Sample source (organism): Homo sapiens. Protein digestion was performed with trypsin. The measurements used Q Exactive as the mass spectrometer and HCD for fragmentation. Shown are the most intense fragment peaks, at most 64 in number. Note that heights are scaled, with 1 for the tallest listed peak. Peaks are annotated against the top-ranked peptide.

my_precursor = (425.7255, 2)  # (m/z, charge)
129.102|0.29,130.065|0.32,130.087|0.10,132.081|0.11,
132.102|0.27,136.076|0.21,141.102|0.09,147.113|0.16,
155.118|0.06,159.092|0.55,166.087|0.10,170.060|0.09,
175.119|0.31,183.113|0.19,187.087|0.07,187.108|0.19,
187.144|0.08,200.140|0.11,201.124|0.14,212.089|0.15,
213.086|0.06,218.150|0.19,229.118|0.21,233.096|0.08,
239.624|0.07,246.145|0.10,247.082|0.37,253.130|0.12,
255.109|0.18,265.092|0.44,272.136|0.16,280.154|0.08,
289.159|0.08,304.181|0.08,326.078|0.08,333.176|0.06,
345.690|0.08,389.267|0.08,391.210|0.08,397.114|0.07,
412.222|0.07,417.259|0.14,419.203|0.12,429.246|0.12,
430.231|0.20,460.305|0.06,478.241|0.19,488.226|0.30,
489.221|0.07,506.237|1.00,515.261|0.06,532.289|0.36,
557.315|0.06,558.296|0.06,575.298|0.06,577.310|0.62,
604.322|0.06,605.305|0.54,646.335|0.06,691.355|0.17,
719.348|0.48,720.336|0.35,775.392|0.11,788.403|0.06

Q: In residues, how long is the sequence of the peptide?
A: The peptide is 7 residues long.

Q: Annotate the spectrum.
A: 132.102 = y1 +L, 246.145 = y2 +N, 272.136 = b2 +DR, 419.203 = b3 +F, 506.237 = b4 +S, 605.305 = b5 +V, 719.348 = b6 +N, 229.118 = y2-NH3, 255.109 = b2-NH3, 488.226 = b4-H2O, 391.210 = a3, 478.241 = a4, 577.310 = a5, 691.355 = a6

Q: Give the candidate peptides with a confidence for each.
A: DRFSVNL
Assignment confidence: high

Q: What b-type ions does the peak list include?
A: b2, b3, b4, b5 and b6.

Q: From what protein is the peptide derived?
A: Alpha-crystallin B chain (CRYAB, P02511), residues 73 to 79.